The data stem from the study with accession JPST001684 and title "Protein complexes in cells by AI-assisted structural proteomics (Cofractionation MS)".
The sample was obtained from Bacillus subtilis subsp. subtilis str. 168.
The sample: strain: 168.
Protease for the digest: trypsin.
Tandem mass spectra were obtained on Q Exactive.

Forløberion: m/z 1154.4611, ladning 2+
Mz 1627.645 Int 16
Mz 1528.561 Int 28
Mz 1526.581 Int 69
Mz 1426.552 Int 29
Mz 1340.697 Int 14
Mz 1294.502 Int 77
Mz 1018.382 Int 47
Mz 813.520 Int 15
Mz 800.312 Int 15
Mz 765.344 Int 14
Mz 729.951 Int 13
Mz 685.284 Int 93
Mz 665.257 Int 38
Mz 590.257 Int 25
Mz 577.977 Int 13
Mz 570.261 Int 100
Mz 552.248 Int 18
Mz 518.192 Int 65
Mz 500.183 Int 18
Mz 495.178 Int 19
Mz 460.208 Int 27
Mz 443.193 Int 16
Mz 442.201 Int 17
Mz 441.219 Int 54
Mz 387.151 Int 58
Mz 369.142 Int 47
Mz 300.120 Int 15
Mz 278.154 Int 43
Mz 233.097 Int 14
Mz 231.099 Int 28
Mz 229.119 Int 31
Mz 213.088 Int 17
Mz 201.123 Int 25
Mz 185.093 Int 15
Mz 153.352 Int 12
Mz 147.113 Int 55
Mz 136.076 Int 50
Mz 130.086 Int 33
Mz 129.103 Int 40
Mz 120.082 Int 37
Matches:
- ETSSMFVTMFESMDN[Deamidated]EYMK (99%)
Mods: deamidation on N15
Share of listed intensity explained: 73%
Backbone bonds with an ion: 10 of 18
Source protein: Phosphoenolpyruvate-protein phosphotransferase (ptsI, P08838)
Position in protein: 106-124
Precursor neutral mass: 2306.908 Da
Residues the ladder does not order: E1-T2, S3-V7, T8-M9, F10-E11, S12-M13
Identified fragments:
Mz 1627.645 Int 16 <?>
Mz 1528.561 Int 28 <?>
Mz 1526.581 Int 69 <y12>
Mz 1426.552 Int 29 <?>
Mz 1340.697 Int 14 <?>
Mz 1294.502 Int 77 <y10>
Mz 1018.382 Int 47 <y8>
Mz 813.520 Int 15 <?>
Mz 800.312 Int 15 <y6>
Mz 765.344 Int 14 <?>
Mz 729.951 Int 13 <?>
Mz 685.284 Int 93 <y5>
Mz 665.257 Int 38 <b6-H2O>
Mz 590.257 Int 25 <?>
Mz 577.977 Int 13 <?>
Mz 570.261 Int 100 <y4>
Mz 552.248 Int 18 <y4-H2O>
Mz 518.192 Int 65 <b5-H2O>
Mz 500.183 Int 18 <?>
Mz 495.178 Int 19 <?>
Mz 460.208 Int 27 <?>
Mz 443.193 Int 16 <?>
Mz 442.201 Int 17 <?>
Mz 441.219 Int 54 <y3>
Mz 387.151 Int 58 <b4-H2O>
Mz 369.142 Int 47 <?>
Mz 300.120 Int 15 <b3-H2O>
Mz 278.154 Int 43 <y2>
Mz 233.097 Int 14 <int(TM)>
Mz 231.099 Int 28 <b2>
Mz 229.119 Int 31 <?>
Mz 213.088 Int 17 <b2-H2O>
Mz 201.123 Int 25 <int(VT)>
Mz 185.093 Int 15 <?>
Mz 153.352 Int 12 <?>
Mz 147.113 Int 55 <y1>
Mz 136.076 Int 50 <imm. Y>
Mz 130.086 Int 33 <y1-NH3>
Mz 129.103 Int 40 <y1-H2O>
Mz 120.082 Int 37 <imm. F>